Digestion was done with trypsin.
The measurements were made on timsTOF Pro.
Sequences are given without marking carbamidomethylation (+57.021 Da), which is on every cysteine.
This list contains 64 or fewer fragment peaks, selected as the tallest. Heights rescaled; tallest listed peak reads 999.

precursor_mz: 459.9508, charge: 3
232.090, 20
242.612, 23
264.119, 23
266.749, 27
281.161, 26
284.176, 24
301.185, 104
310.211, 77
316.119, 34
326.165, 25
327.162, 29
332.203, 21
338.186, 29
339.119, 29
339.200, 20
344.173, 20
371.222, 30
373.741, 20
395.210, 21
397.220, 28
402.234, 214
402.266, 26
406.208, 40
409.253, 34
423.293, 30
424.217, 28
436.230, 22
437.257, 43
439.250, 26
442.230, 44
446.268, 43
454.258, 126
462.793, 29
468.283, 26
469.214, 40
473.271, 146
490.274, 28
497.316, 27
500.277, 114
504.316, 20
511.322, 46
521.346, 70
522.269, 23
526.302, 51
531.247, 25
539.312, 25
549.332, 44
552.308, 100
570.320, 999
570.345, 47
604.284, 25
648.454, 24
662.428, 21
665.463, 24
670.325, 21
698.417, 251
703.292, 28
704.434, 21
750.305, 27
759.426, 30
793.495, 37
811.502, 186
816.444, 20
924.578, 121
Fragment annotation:
301.185,y3 +GPK
402.234,y4 +T
473.271,y5 +A
570.320,y6 +P
698.417,y7 +K
811.502,y8 +L
924.578,y9 +I
462.793,y9++
454.258,b4
284.176,b5++ +I
552.308,y6-H2O
793.495,y8-H2O
549.332,b5-H2O
662.428,b6-H2O
332.203,b6-NH3++
310.211,int PVI
327.162,int PATG
423.293,int PVIL
424.217,int PATGP
Proposed peptides:
1. EKPVILKPATGPK - 50%
2. EKPVIIKPATGPK - 50%
Mass alone cannot separate the I and L versions.
Observed mass: 1376.831 Da